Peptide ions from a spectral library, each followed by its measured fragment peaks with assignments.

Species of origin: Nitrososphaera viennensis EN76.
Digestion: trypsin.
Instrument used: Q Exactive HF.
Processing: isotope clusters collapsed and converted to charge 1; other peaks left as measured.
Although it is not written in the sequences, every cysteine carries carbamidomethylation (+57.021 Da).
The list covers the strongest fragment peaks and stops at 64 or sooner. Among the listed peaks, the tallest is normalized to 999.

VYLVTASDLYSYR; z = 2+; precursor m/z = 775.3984
107.445[38]
110.072[61]
129.102[64]
131.370[41]
136.075[210] [immonium Y]
140.552[36]
147.092[39]
147.113[44]
151.223[46]
158.964[233]
175.119[54] [y1]
185.165[104]
201.123[44] [internal VT]
235.144[402] [a2]
240.488[37]
249.159[112] [internal YL-CO]
263.139[747] [b2]
276.962[45]
277.154[71] [internal YL]
288.198[42]
303.856[40]
347.241[38]
351.189[42]
360.480[35]
370.168[40]
376.223[373] [b3]
388.992[101]
415.542[40]
425.213[45] [y3]
467.186[43]
524.968[93]
588.275[61] [y4]
604.726[42]
701.359[205] [y5]
714.361[39]
754.310[50]
816.387[47] [y6]
897.936[58]
903.418[294] [y7]
974.457[321] [y8]
1075.505[999] [y9]
1153.485[51]
1165.592[60]
1174.574[453] [y10]
1287.648[224] [y11]
P(correct): 99%

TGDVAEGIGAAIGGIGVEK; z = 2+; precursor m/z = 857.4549
127.692[77]
134.877[77]
148.138[81]
158.964[81]
171.112[90] [internal VA]
204.204[75]
258.144[119] [y2-H2O]
274.103[588] [b3]
276.154[88] [y2]
345.178[170]
432.245[318] [y4]
444.208[114] [b5]
545.329[92] [y5]
602.352[149] [y6]
659.376[439] [y7]
743.353[118] [b8]
843.488[160] [y9]
914.529[147] [y10]
971.552[999] [y11]
1141.655[600] [y13]
1270.695[280] [y14]
1341.732[265] [y15]
1714.859[300]
P(correct): 99%

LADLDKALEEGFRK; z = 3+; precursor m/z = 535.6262
129.102[78] [y1-H2O]
130.086[21] [y1-NH3]
147.113[40] [y1]
149.045[69]
157.133[115] [a2]
158.964[60]
167.055[186]
175.086[22]
185.128[73] [b2]
185.165[68]
187.144[26]
197.128[25]
201.123[26]
210.086[29]
213.160[16]
215.139[26]
221.085[24]
223.063[46]
225.043[20]
226.118[24]
229.118[17]
239.095[89]
244.129[32]
260.196[17]
281.050[108]
297.082[24]
299.061[999]
300.155[32] [b3]
343.234[30]
344.976[56]
355.070[19]
359.028[148]
415.036[379]
421.232[32]
433.047[17]
439.865[24]
503.107[101]
507.303[46] [y4]
525.267[18]
543.278[24]
558.324[50]
614.312[17]
636.345[39] [y5]
657.391[19]
729.342[68]
744.352[29]
765.387[81] [y6]
841.457[33]
857.438[58]
859.466[36]
878.472[107] [y7]
897.467[20]
949.509[147] [y8]
958.484[30]
1047.441[18]
1077.605[93] [y9]
1192.629[65] [y10]
1292.646[31]
1305.715[90] [y11]
1363.680[22]
1403.724[35] [y12-NH3]
1420.741[271] [y12]
1473.765[31] [y13-H2O]
1491.780[270] [y13]
P(correct): 99%

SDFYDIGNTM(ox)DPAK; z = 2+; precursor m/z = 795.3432
120.081[999] [immonium F]
129.102[26] [y1-H2O]
136.076[144] [immonium Y]
145.097[23]
147.113[57] [y1]
157.061[29]
158.964[67]
173.092[41]
175.071[34] [a2]
201.123[31] [y2-NH3]
203.066[149] [b2]
218.150[27] [y2]
229.118[28] [internal DI]
235.107[26] [internal DF-CO]
263.102[33] [internal DF]
273.119[24] [internal GNT]
279.097[61] [internal YD]
283.144[186] [internal FY-CO]
297.192[24] [y3-H2O]
299.135[30]
311.139[64] [internal FY]
315.202[389] [y3]
322.140[45] [a3]
332.124[36] [b3-H2O]
344.156[24]
350.134[401] [b3]
364.117[20] [internal TM(ox)D]
426.165[299] [internal DFY]
430.229[71] [y4]
436.230[38]
467.193[51]
485.202[48] [a4]
513.197[35] [b4]
535.298[48]
577.265[58] [y5]
610.214[80] [b5-H2O]
614.315[47] [y6-CH4SO]
628.225[154] [b5]
634.367[51]
648.264[36]
678.314[101] [y6]
696.288[23]
705.404[28]
728.356[49] [y7-CH4SO]
768.354[21]
785.378[414] [y8-CH4SO]
792.354[128] [y7]
819.444[49]
831.364[28] [y8-H2O]
832.353[62] [y8-NH3]
849.376[832] [y8]
898.463[152] [y9-CH4SO]
934.471[125]
945.437[27] [y9-NH3]
962.459[299] [y9]
1013.488[233] [y10-CH4SO]
1047.555[72]
1060.464[42] [y10-NH3]
1077.487[390] [y10]
1148.603[43]
1176.553[109] [y11-CH4SO]
1240.546[152] [y11]
1245.657[281]
1525.668[39]
P(correct): 99%